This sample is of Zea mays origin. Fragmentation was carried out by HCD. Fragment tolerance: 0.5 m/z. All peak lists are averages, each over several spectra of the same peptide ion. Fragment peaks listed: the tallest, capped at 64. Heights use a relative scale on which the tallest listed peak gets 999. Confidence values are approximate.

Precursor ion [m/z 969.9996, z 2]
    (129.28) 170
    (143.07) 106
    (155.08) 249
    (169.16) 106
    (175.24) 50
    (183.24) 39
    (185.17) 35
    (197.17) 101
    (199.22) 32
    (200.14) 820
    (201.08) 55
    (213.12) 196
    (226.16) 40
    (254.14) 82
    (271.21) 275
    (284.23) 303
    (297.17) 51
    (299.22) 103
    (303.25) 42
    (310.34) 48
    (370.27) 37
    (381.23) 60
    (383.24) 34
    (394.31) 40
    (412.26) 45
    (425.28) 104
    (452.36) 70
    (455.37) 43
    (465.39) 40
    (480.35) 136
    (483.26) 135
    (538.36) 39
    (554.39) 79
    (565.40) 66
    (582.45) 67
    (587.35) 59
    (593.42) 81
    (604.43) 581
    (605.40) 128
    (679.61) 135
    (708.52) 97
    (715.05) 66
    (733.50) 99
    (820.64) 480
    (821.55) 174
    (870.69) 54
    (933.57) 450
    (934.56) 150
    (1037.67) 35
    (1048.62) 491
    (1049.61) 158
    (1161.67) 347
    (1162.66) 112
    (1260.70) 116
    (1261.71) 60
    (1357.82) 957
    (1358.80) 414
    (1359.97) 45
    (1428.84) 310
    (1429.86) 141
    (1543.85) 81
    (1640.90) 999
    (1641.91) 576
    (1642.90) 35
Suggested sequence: GAAVPDAPVIDISEPGFGAR (99%)
Chemical formula: C86H135N23O28 | Explained intensity: 79% | Backbone bonds with an ion: 15 of 19 | Order not shown by the fragments: G1-A2, P15-F17, G18-A19
Matched peaks: 175.24 (y1) | 303.25 (y3) | 604.43 (y6) | 733.50 (y7) | 820.64 (y8) | 933.57 (y9) | 1048.62 (y10) | 1161.67 (y11) | 1260.70 (y12) | 1357.82 (y13) | 1428.84 (y14) | 715.05 (y14^2) | 1543.85 (y15) | 1640.90 (y16) | 870.69 (y17^2) | 129.28 (b2) | 200.14 (b3) | 299.22 (b4) | 582.45 (b7) | 587.35 (y6-NH3) | 183.24 (b3-NH3) | 565.40 (b7-NH3) | 271.21 (a4) | 483.26 (a6) | 554.39 (a7) | 679.61 (y13^2 or b8) | 605.40 (y6 iso1) | 821.55 (y8 iso1) | 934.56 (y9 iso1) | 1049.61 (y10 iso1) | 1162.66 (y11 iso1) | 1261.71 (y12 iso1) | 1358.80 (y13 iso1) | 1429.86 (y14 iso1) | 1641.91 (y16 iso1)